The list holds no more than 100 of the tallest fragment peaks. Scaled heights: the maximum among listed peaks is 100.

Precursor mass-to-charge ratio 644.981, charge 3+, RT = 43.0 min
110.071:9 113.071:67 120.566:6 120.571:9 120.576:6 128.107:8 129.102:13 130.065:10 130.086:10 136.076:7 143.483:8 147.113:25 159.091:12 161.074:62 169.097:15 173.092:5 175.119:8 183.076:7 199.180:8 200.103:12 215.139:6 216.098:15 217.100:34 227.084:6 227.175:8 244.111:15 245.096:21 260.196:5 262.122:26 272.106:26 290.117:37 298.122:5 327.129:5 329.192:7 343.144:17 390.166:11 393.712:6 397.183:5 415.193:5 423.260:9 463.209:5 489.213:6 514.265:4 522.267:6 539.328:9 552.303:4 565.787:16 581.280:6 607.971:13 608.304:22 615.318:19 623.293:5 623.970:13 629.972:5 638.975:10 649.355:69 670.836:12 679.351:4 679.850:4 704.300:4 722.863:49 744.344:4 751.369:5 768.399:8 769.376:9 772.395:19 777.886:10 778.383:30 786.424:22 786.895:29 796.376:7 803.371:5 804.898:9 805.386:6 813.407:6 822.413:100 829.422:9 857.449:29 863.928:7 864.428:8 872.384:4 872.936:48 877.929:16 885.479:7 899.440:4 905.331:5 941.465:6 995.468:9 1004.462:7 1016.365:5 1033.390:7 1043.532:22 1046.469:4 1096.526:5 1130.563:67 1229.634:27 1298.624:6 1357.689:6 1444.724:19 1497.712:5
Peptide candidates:
1) M(cam)TAQSQVSWAHPEYIK 0.45
2) (cam)-MTAQSQVSWAHPEYIK 0.45
Protein match: Zinc finger protein sdc-3 (sdc-3, P34706)
Neutral mass: 1931.921 Da
Assigned peaks for the first candidate: 147.113 -> y1, 260.196 -> y2, 423.260 -> y3, 552.303 -> y4, 649.355 -> y5, 393.712 -> y6(2+), 857.449 -> y7, 1043.532 -> y8, 522.267 -> y8(2+), 1130.563 -> y9, 565.787 -> y9(2+), 1229.634 -> y10, 615.318 -> y10(2+), 1357.689 -> y11, 679.351 -> y11(2+), 1444.724 -> y12, 722.863 -> y12(2+), 786.895 -> y13(2+), 822.413 -> y14(2+), 872.936 -> y15(2+), 290.117 -> b2, 489.213 -> b4, 704.300 -> b6, 803.371 -> b7, 129.102 -> y1-H2O, 130.086 -> y1-NH3, 768.399 -> y6-H2O, 670.836 -> y11-NH3(2+), 777.886 -> y13-H2O(2+), 778.383 -> y13-NH3(2+), 813.407 -> y14-H2O(2+), 863.928 -> y15-H2O(2+), 864.428 -> y15-NH3(2+), 272.106 -> b2-H2O, 343.144 -> b3-H2O, 161.074 -> a1, 262.122 -> a2, 638.975 -> precursor-H2O(3+), 173.092 -> internal TA, 200.103 -> internal AQ, 216.098 -> internal QS, 390.166 -> internal PEY, 415.193 -> internal AQSQ, 110.071 -> H immonium, 136.076 -> Y immonium, 159.091 -> W immonium, 679.850 -> y11(2+) iso1

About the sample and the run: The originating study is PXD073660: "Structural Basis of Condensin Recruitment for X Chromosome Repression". Species of origin: Caenorhabditis elegans. The sample: treatment: BS3 cross-linking; dose: 0.5 mM BS3; extract: in-gel trypsin digest of cross-linked bands. Digest: trypsin. Mass spectrometer: Orbitrap Ascend.